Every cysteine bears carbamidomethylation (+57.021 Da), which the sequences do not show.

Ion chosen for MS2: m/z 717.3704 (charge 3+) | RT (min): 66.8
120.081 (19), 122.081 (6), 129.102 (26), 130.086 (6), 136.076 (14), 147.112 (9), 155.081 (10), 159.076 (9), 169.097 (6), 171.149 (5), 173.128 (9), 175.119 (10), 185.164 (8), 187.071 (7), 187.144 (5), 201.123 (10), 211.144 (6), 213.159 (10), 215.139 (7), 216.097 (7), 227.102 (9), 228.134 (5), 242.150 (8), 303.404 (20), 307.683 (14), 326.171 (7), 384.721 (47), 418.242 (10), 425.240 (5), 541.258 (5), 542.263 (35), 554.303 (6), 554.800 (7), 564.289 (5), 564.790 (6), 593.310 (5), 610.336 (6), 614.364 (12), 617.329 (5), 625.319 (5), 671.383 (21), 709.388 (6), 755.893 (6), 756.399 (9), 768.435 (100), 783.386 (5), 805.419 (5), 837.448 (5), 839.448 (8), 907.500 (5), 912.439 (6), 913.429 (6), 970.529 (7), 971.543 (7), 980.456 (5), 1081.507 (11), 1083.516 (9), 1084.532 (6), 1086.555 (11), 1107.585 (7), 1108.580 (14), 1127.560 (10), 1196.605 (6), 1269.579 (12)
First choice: GEPEEKLEIEDLPGPVGVSR, 90%
Mods: none
Precursor error: -0.4 ppm
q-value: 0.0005
Precursor neutral mass: 2149.089 Da
Order not shown by the fragments: G1-E2, P3-L7, I9-D11, P15-V16, G17-S19
Fragment annotation: y8 (768.435), y8(2+) (384.721), y7 (671.383), y11-NH3 (1108.580), y6(2+) (307.683), b11 (1269.579), y6 (614.364), int(PG) (155.081), y1 (175.119), y4 (418.242), a2 (159.076), int(EP) (227.102), y11-H2O (1107.585), b2 (187.071), int(DLP) (326.171), b8 (912.439), int(LP) (211.144), b7 (783.386)

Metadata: enzyme=trypsin. Peptides were fragmented with HCD.